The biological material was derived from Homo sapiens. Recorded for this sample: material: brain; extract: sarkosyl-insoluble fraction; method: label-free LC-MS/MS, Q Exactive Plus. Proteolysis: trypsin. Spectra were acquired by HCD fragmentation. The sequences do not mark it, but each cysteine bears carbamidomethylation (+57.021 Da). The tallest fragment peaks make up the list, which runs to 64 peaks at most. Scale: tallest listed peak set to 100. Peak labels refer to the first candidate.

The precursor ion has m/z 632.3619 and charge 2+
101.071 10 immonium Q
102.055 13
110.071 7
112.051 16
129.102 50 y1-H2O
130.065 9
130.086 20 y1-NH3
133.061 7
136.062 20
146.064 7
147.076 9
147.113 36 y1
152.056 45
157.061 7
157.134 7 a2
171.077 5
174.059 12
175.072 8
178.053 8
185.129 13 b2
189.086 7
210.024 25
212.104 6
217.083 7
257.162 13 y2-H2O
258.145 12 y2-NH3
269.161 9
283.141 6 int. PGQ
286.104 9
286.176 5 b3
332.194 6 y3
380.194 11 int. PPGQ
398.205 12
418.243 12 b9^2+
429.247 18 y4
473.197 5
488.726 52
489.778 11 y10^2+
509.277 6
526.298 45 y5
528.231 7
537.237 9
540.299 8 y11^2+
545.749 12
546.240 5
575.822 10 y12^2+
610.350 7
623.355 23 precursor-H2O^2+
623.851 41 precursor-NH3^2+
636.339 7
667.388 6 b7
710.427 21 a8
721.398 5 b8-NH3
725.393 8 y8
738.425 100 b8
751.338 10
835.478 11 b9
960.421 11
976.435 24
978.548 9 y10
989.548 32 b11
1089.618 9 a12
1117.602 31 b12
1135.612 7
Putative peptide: IATPRGAAPPGQK
How sure: secure
Mods: none
Molecular formula: C55H94N18O16
Calculated monoisotopic mass: 1262.7095 Da
Mass error: -0.2 ppm
Intensity explained: 59%
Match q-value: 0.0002
Protein: Microtubule-associated protein tau (MAPT, P10636)
Organism: Homo sapiens
Residues the ladder does not order: P4-R5, G6-A7